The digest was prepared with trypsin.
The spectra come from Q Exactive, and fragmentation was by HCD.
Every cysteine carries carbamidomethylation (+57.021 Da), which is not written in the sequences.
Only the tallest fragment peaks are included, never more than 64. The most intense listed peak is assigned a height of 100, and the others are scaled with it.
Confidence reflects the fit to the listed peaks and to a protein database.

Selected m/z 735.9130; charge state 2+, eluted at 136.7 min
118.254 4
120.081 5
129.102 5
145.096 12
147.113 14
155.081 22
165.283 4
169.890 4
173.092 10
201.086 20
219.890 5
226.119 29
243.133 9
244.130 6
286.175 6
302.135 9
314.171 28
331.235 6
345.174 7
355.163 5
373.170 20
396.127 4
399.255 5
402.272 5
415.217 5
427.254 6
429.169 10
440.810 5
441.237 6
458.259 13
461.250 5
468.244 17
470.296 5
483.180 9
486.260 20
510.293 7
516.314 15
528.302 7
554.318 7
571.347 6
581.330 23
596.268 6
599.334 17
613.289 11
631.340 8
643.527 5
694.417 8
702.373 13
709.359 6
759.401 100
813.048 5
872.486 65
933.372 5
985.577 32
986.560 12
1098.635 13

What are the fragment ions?
147.113 [y1 +K]; 331.235 [y3 +AI]; 402.272 [y4 +A]; 516.314 [y5 +N]; 631.340 [y6 +D]; 702.373 [y7 +A]; 759.401 [y8 +G]; 872.486 [y9 +L]; 985.577 [y10 +L]; 1098.635 [y11 +L]; 173.092 [b2 +AT]; 244.130 [b3 +A]; 373.170 [b4 +E]; 486.260 [b5 +L]; 599.334 [b6 +L]; 129.102 [y1-H2O]; 155.081 [b2-H2O]; 226.119 [b3-H2O]; 355.163 [b4-H2O]; 468.244 [b5-H2O]; 581.330 [b6-H2O]; 694.417 [b7-H2O]; 145.096 [a2]; 345.174 [a4]; 458.259 [a5]; 571.347 [a6]; 201.086 [internal AE]; 243.133 [internal EL]; 302.135 [internal TAE]; 314.171 [internal AEL]; 415.217 [internal TAEL]; 427.254 [internal AELL]

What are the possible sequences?
ATAELLLGADNAAIK
Posterior probability: 0.99

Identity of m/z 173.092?
It is b2 at m/z 173.092: the first 2 residues (AT), charge 1+.

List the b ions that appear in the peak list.
b2, b3, b4, b5 and b6.